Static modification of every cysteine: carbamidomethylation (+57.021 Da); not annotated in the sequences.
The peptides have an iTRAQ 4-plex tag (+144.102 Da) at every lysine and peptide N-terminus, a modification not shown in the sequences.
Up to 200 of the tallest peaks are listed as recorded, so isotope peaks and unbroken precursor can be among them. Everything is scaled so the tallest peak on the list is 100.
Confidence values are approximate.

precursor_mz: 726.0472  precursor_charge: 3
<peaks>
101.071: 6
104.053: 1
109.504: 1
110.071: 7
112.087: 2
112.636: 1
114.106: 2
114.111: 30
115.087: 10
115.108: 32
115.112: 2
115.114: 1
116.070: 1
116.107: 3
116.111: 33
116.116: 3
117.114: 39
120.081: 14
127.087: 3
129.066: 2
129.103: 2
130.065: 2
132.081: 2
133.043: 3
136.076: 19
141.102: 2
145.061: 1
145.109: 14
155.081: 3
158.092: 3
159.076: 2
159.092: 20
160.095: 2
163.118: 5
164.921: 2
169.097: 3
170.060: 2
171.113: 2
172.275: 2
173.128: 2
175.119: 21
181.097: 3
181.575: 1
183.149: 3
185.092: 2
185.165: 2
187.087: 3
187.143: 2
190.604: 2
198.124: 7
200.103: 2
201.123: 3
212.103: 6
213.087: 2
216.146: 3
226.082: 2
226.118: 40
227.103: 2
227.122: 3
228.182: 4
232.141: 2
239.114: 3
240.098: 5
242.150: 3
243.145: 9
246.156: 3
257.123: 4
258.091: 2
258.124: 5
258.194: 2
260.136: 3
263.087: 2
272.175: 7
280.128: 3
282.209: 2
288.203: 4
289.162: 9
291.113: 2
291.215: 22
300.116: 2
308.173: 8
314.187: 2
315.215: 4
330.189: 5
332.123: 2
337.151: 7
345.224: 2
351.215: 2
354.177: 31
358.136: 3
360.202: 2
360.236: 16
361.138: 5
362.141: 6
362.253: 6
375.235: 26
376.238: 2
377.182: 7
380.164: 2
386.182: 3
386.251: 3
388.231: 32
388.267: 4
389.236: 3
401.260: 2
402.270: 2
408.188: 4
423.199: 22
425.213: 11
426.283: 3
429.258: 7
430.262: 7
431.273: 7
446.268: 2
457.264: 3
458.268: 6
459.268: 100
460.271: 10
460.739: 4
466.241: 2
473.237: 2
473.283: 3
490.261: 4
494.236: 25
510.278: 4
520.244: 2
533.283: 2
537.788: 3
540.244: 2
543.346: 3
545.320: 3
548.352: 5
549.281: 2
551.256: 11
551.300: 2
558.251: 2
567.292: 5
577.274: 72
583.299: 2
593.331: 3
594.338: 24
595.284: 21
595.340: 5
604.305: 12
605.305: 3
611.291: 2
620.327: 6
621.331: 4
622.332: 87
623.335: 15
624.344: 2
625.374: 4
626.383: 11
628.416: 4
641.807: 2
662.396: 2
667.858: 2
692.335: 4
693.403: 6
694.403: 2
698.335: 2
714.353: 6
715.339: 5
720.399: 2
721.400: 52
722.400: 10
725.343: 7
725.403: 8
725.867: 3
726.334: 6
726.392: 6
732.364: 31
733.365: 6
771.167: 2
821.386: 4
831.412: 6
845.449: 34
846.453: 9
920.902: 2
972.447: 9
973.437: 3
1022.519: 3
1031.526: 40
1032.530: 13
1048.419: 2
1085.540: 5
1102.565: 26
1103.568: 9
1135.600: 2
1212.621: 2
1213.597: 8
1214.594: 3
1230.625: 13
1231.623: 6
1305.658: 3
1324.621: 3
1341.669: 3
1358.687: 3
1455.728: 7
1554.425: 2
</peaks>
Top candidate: GSVAYVPQQAWIQNDSLR
Estimated confidence: firm, 99%
Modified residues: only the fixed ones
Mass error: +0.1 ppm
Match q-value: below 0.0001
Taxon: Mus musculus
Peak labels:
b4 459.268
b5 622.332
b6 721.400
internal PQ 226.118
y8 1031.526
reporter ion 117.114
y7 845.449
reporter ion 116.111
b3 388.231
reporter ion 115.108
y6 732.364
internal PQQ 354.177
reporter ion 114.111
y3 375.235
y9 1102.565
a5 594.338
y1 175.119
imm. W 159.092
imm. Y 136.076
a3 360.236
b5 iso1 623.335
intact tag 145.109
y8 iso1 1032.530
y10 1230.625
y5 604.305
internal PQQA 425.213
b6 iso1 722.400
b4 iso1 460.271
y9 iso1 1103.568
b2 289.162
y7 iso1 846.453
y10-NH3 1213.597
y12 1455.728
internal PQ-CO 198.124
a4 431.273
y10 iso1 1231.623
a6 693.403
y6 iso1 733.365
y6-H2O 714.353
imm. Q 101.071
y6-NH3 715.339
a5 iso1 595.340
internal AW 258.124
y9-NH3 1085.540
y2 288.203
y4 490.261
internal QQ 257.123
y1-NH3 158.092
internal QAW 386.182
y10-NH3 iso1 1214.594
reporter ion 116.116
internal PQ iso1 227.122
y5 iso1 605.305
y11 1358.687
internal IQ 242.150
internal SL 201.123
b3 iso1 389.236
internal QND 358.136
reporter ion 116.107
reporter ion 114.106
internal PQQAW 611.291
reporter ion 115.112
a6 iso1 694.403
internal SL-CO 173.128
b5 iso2 624.344
y3 iso1 376.238
internal QA 200.103
y10-H2O 1212.621
internal VA 171.113
imm. W iso1 160.095
y4-NH3 473.237
imm. R-NH3 112.087
reporter ion 115.114

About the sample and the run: Sample from Mus musculus. Experimental condition: material: sperm; itraq mix: Cmtm4 knockout and wild type. Proteins were digested with trypsin. Run on Q Exactive.